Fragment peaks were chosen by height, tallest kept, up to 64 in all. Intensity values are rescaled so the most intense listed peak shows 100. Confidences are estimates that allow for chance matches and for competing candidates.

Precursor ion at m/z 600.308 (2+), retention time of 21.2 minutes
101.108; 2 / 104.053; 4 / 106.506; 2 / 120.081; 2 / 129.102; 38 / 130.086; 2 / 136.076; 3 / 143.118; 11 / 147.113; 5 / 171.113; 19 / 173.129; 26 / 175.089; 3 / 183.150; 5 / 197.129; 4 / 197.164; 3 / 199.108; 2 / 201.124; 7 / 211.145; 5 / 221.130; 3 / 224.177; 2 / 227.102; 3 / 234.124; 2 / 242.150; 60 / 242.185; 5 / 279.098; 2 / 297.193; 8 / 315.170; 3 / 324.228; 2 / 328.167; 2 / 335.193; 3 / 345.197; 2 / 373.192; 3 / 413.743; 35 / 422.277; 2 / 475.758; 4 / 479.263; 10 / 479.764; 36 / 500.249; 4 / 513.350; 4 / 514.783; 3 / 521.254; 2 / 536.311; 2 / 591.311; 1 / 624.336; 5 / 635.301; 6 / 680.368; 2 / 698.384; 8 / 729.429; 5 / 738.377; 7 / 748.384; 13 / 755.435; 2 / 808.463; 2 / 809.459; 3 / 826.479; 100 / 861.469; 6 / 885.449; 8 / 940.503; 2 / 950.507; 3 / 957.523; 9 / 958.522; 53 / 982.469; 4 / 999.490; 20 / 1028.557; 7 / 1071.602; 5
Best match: SINFNSDFKK
Certainty: very strong
Modifications: none
Chemical formula: C54H82N14O17
Share of listed intensity explained: 22%
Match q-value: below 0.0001
Protein: Lipolytic protein G-D-S-L family (Celly_2611, F0R9T3)
Location: 269-278
Precursor neutral mass: 1198.601 Da
Explained peaks: {"y1": 147.113, "y3": 422.277, "y5": 624.336, "y6": 738.377, "y7": 885.449, "y8": 999.490, "y8++": 500.249, "b2": 201.124, "b3": 315.170, "y1-H2O": 129.102, "y1-NH3": 130.086, "y8-NH3": 982.469, "a2": 173.129, "immonium K": 101.108, "immonium F": 120.081}
Apparently also in the isolation window: KLPLLNADSTK (2+), giving b2 242.185, y3 335.193, y5 521.254, y6 635.301, y7 748.384, y8 861.469, y9 958.522, y10 1071.602

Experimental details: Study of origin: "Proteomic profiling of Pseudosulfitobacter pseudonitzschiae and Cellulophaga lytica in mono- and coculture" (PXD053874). The study's record names Cellulophaga lytica and Pseudosulfitobacter pseudonitzschiae. Recorded for this sample: material: cells from agar colonies; medium: RMAR agar (1.2% agar). The proteins had been digested by trypsin. MS/MS on Orbitrap Exploris 480, fragmentation by HCD.